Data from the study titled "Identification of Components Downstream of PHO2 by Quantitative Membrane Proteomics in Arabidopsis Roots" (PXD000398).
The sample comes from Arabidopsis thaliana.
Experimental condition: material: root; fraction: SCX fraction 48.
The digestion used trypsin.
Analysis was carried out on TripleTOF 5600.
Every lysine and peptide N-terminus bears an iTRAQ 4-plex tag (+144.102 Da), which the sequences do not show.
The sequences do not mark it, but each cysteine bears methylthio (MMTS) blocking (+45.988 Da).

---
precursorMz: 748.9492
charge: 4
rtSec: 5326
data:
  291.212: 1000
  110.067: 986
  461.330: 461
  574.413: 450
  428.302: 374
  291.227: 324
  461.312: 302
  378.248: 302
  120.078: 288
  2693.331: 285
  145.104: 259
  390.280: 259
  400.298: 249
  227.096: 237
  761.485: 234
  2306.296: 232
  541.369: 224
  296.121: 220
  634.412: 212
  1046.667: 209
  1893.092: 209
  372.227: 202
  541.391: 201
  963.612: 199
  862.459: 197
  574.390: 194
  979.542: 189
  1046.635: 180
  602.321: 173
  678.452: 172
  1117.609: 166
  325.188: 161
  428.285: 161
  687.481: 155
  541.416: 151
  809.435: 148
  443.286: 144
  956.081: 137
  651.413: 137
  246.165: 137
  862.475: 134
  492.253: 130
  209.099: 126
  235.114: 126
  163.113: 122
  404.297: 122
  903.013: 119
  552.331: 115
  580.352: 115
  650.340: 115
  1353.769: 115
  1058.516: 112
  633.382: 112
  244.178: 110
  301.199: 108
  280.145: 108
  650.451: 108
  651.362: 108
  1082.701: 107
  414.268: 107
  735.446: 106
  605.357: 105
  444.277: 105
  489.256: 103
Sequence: IGLLHTLATLPSHPESVPINALLAVK
Confidence: 90%
Alternative assignments: none in contention
Modifications: only the fixed ones
Chemical formula: C133[13C]6H234N34[15N]2O36
Bond coverage: 10 of 25
Residues the ladder does not order: I1-L3, T6-A8, T9-V17, P18-A21
Peak labels:
y1 +K 291.212
y2 +V 390.280
y3 +A 461.312
y4 +L 574.413
y5 +L 687.481
y9 1082.701
b3 +IGL 428.302
b4 +L 541.391
b5 +H 678.452
b8 +TLA 963.612
b21 2306.296
y17-H2O++ 956.081
b6-H2O 761.485
b9-H2O 1046.635
b17-H2O 1893.092
a3 400.298
int(PIN) 325.188